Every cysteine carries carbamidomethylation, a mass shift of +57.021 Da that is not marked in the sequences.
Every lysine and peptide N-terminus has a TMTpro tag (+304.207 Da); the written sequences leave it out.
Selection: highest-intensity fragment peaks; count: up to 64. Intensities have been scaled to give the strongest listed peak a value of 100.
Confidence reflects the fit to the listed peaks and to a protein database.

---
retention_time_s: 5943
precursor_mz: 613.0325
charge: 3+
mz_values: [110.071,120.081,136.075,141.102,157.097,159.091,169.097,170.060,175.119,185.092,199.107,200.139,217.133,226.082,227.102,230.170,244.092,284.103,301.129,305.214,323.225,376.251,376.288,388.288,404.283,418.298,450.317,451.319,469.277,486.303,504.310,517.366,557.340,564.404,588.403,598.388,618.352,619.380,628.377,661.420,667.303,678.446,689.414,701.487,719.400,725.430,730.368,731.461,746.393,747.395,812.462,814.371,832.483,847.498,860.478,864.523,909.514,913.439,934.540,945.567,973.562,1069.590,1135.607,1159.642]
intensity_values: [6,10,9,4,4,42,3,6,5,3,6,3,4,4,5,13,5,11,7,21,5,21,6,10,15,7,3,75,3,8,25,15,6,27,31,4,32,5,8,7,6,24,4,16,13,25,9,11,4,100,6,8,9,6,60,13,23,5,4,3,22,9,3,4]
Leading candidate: AQNELIWNIK
ID confidence: very high
Other possibilities: none found
PTMs: only the fixed ones
Molecular formula: C72[13C]14H139N17[15N]4O22
Calculated monoisotopic mass: 1836.0755 Da
Intensity explained: 62%
Backbone bonds with an ion: 9 of 9
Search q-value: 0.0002
Species: Mus musculus
Order taken from the database: none
Assigned peaks:
159.091: Imm-W
226.082: internal-NE-H2O
244.092: internal-NE
301.129: internal-WN
305.214: whole tag
376.251: b1+
451.319: y1+
486.303: b2-H2O+
504.310: b2+
564.404: y2+
618.352: b3+
661.420: y3-NH3+
678.446: y3+
719.400: a4+
730.368: b4-NH3+
747.395: b4+
832.483: a5+
847.498: y4-NH3+
860.478: b5+
864.523: y4+
945.567: a6+
973.562: b6+
1159.642: b7+

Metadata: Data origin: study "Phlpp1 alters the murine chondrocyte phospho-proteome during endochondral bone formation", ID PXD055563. The biological material was derived from Mus musculus. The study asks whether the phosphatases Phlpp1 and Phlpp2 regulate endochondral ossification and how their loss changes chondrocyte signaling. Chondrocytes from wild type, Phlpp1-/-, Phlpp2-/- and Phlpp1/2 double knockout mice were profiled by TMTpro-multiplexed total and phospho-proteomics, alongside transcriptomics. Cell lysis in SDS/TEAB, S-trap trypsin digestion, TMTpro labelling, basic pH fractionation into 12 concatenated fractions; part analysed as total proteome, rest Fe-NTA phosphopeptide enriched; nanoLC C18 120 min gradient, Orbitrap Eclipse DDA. Experimental condition: material: chondrocytes; extract: total protein (unenriched); fraction: 12. Protease: trypsin.